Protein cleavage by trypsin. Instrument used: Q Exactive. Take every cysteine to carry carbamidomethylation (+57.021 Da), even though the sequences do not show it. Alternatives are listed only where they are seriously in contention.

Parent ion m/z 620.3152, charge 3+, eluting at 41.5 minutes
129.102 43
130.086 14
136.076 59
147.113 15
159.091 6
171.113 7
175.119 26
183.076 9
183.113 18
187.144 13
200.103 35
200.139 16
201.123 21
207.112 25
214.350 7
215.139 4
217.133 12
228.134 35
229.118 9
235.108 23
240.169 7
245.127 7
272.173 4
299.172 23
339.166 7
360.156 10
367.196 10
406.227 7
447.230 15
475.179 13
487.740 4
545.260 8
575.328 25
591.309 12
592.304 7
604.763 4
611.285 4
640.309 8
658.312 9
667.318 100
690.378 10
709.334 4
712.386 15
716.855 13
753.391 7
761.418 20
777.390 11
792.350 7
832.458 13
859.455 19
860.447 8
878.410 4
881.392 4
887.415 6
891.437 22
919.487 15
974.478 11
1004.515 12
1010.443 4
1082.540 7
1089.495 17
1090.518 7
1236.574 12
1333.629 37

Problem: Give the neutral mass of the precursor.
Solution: The calculation (m/z − 1.00728) × 3 returns 1857.924 Da.

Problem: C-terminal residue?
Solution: That is arginine (R).

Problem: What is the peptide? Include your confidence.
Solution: GAVAQVPFDDFHKNSAR
Est. probability: 90%
Other candidates: none close

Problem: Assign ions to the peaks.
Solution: 667.318 [y11²⁺], 1333.629 [y11], 228.134 [b3], 200.103 [int. AQ], 175.119 [y1], 575.328 [y5], 299.172 [b4], 859.455 [y7], 1089.495 [y9], 200.139 [a3], 712.386 [y6], 447.230 [y4], 716.855 [y12²⁺], 475.179 [int. PFDD], 1236.574 [y10], 217.133 [int. PF-CO], 974.478 [y8], 360.156 [int. PFD], 658.312 [y11-H2O²⁺], 545.260 [y9²⁺], 245.127 [int. PF], 753.391 [b8-NH3], 171.113 [int. AV], 487.740 [y8²⁺]

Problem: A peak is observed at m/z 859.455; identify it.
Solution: Identity of m/z 859.455: y7 - the last 7 residues (FHKNSAR), charge 1+.

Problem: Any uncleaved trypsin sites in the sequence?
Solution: Number missed: 1, directly after K13.

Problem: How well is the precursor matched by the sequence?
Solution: theoretical_mz=620.3113; error=+6.2 ppm.